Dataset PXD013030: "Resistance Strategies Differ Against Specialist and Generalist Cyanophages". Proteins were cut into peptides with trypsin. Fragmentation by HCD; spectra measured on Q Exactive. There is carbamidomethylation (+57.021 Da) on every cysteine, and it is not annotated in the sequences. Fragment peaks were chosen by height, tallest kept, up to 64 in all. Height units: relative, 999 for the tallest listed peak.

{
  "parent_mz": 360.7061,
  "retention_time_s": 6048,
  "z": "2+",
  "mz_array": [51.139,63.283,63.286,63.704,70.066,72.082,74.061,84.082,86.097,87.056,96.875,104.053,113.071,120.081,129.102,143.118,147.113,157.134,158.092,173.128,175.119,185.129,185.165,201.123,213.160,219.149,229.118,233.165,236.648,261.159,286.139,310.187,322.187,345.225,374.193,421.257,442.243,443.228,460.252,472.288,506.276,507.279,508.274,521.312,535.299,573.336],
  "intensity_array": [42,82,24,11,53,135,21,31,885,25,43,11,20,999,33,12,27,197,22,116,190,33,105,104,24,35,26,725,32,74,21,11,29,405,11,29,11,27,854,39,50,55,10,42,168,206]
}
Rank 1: FLQAGGK
Certainty: 85%
Modified residues: none; Molecular formula: C33H53N9O9; Intensity explained: 63%; Observed mass: 719.398 Da
Ion assignments:
m/z 84.082: immonium K-NH3
m/z 86.097: immonium L/I
m/z 120.081: immonium F
m/z 129.102: y1-H2O
m/z 147.113: y1
m/z 233.165: a2
m/z 261.159: b2
m/z 442.243: b4-H2O
m/z 443.228: b4-NH3
m/z 460.252: b4
m/z 573.336: y6